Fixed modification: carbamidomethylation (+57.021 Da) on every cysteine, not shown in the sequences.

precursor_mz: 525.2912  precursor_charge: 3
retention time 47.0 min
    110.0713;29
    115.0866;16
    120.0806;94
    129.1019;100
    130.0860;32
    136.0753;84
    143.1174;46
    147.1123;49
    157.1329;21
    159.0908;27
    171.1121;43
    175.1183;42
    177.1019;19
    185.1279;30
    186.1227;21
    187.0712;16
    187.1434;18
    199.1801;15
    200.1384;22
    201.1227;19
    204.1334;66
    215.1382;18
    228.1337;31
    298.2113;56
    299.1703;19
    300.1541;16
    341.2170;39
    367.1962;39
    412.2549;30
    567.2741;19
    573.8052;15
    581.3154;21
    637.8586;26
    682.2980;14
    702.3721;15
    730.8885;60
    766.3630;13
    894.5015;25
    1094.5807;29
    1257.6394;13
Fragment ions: {"147.11": "y1", "204.13": "y2", "367.20": "y3", "567.27": "y5", "682.30": "y6", "581.32": "y10(2+)", "637.86": "y11(2+)", "702.37": "y12(2+)", "730.89": "y13(2+)", "171.11": "b2", "300.15": "b3", "129.10": "y1-H2O", "130.09": "y1-NH3", "186.12": "y2-H2O", "143.12": "a2", "187.07": "GE internal", "136.08": "Y immonium"}
Proposed peptide: LGELLRPLN(deam)AEYGK - 0.99
Share of listed intensity explained: 51%
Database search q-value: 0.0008
Protein match: Photosystem II reaction center protein H (psbH, A0T0A9)
Protein positions: 7-20
Taxon: Phaeodactylum tricornutum

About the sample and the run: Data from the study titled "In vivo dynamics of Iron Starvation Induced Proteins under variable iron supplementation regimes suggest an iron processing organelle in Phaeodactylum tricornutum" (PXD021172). The sample under study is from Phaeodactylum tricornutum. Sample details: material: cells. Digest: trypsin. The instrument used was Q Exactive Plus.